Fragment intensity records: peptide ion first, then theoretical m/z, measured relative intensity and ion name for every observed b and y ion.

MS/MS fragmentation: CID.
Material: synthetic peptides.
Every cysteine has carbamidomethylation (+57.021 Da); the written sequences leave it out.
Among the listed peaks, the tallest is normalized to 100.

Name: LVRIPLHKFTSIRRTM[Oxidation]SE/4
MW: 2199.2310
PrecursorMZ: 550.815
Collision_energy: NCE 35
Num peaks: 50
185.134 2 b_3++
213.160 1 b_2
235.092 2 y_2
277.185 2 b_7+++
290.202 7 b_5++
303.492 1 y_7+++
346.745 2 b_6++
366.185 1 y_9+++
369.261 5 b_3
382.128 1 y_3
398.193 2 y_6++
402.589 4 b_10+++
415.208 24 y_10+++
415.274 24 b_7++
431.599 4 b_11+++
457.906 7 y_11+++
469.294 3 b_12+++
479.321 27 b_8++
482.345 30 b_4
483.176 8 y_4
521.328 3 b_13+++
552.856 1 b_9++
573.362 6 b_14+++
573.638 6 y_14+++
579.398 3 b_5
603.380 1 b_10++
607.044 3 b_15+++
611.333 4 y_15+++
622.309 82 y_10++
639.277 2 y_5
663.367 10 y_16+++
686.356 100 y_11++
692.482 59 b_6
703.438 1 b_12++
754.886 13 y_12++
781.488 1 b_13++
811.428 3 y_13++
829.541 15 b_7
859.539 1 b_14++
859.954 1 y_14++
908.462 1 y_7
916.496 1 y_15++
957.636 1 b_8
983.580 1 b_16++
994.547 1 y_16++
995.494 1 y_8
1096.542 1 y_9
1104.704 1 b_9
1243.610 1 y_10
1371.705 1 y_11

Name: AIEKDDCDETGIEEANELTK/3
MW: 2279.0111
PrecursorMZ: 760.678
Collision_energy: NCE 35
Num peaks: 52
248.160 10 y_2
279.150 1 b_5++
314.171 2 b_3
338.187 1 y_6++
361.245 7 y_3
416.679 1 b_7++
442.266 2 b_4
467.230 10 y_8++
474.192 2 b_8++
490.287 10 y_4
523.772 7 y_9++
538.714 3 b_9++
552.283 7 y_10++
557.293 2 b_5
589.237 7 b_10++
602.806 11 y_11++
604.330 42 y_5
617.748 30 b_11++
667.328 2 y_12++
672.320 3 b_6
674.290 68 b_12++
675.367 52 y_6
724.841 5 y_13++
738.812 45 b_13++
803.333 45 b_14++
804.410 68 y_7
832.351 4 b_7
838.851 48 b_15++
862.370 1 y_15++
895.873 18 b_16++
919.883 1 y_16++
933.452 100 y_8
947.378 6 b_8
960.394 27 b_17++
983.931 1 y_17++
1016.936 84 b_18++
1046.536 9 y_9
1048.452 10 y_18++
1067.460 64 b_19++
1076.420 14 b_9
1103.558 15 y_10
1177.468 10 b_10
1204.606 3 y_11
1234.489 25 b_11
1333.648 1 y_12
1347.573 9 b_12
1448.675 1 y_13
1476.616 1 b_13
1605.658 1 b_14
1608.706 1 y_14
1676.696 1 b_15
1919.781 1 b_17

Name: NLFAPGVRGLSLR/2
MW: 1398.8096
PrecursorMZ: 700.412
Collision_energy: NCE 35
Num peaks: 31
228.134 16 b_2
288.203 6 y_2
351.224 2 y_6++
375.203 100 b_3
375.235 100 y_3
400.759 5 y_7++
428.245 3 b_8++
429.269 4 y_8++
446.240 13 b_4
456.756 3 b_9++
477.796 28 y_9++
488.319 6 y_4
513.298 29 b_10++
513.314 29 y_10++
543.293 1 b_5
545.341 56 y_5
556.814 6 b_11++
586.849 32 y_11++
600.314 4 b_6
613.356 7 b_12++
643.391 15 y_12++
800.510 4 y_7
855.484 30 b_8
857.532 6 y_8
912.505 17 b_9
954.584 33 y_9
1025.589 20 b_10
1025.621 20 y_10
1112.621 19 b_11
1172.690 6 y_11
1225.705 62 b_12

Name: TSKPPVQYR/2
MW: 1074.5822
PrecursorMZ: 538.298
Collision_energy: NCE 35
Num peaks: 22
175.119 1 y_1
189.087 1 b_2
256.147 1 b_5++
283.158 1 y_4++
317.182 5 b_3
331.685 1 y_5++
338.182 1 y_2
380.211 26 y_6++
414.235 2 b_4
444.259 26 y_7++
451.243 1 b_8++
466.241 1 y_3
487.775 2 y_8++
511.287 1 b_5
565.309 1 y_4
610.356 1 b_6
662.362 10 y_5
738.414 1 b_7
759.415 100 y_6
887.510 1 y_7
901.478 1 b_8
974.542 1 y_8

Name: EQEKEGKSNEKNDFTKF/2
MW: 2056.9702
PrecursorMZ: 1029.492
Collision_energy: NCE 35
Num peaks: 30
294.181 2 y_2
395.229 5 y_3
542.297 22 y_4
644.289 13 b_5
644.312 13 b_11++
657.324 1 y_5
679.341 2 y_11++
701.310 2 b_6
701.334 2 b_12++
758.847 1 b_13++
771.367 8 y_6
772.373 9 y_13++
829.405 18 b_7
836.420 30 y_14++
882.905 9 b_15++
899.462 19 y_7
900.942 26 y_15++
916.437 2 b_8
946.953 100 b_16++
964.971 10 y_16++
1142.548 16 y_9
1159.523 9 b_10
1229.580 35 y_10
1287.618 8 b_11
1357.675 5 y_11
1401.661 3 b_12
1414.696 23 y_12
1516.687 11 b_13
1543.739 5 y_13
1671.834 5 y_14

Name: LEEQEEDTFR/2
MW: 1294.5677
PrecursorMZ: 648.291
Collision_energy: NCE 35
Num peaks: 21
243.134 38 b_2
322.187 22 y_2
334.156 1 y_5++
372.177 15 b_3
398.677 2 y_6++
423.235 34 y_3
462.707 2 y_7++
500.235 19 b_4
527.228 18 y_8++
538.262 51 y_4
591.749 7 y_9++
629.278 24 b_5
667.305 65 y_5
758.320 12 b_6
796.347 78 y_6
873.347 13 b_7
924.406 50 y_7
974.395 6 b_8
1053.448 100 y_8
1121.463 7 b_9
1182.491 5 y_9

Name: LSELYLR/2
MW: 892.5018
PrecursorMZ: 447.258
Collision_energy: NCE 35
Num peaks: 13
175.119 12 y_1
201.123 35 b_2
282.679 1 y_4++
288.203 18 y_2
330.166 18 b_3
347.200 5 y_5++
390.716 3 y_6++
451.266 8 y_3
564.350 48 y_4
606.313 5 b_5
693.393 100 y_5
719.397 3 b_6
780.425 31 y_6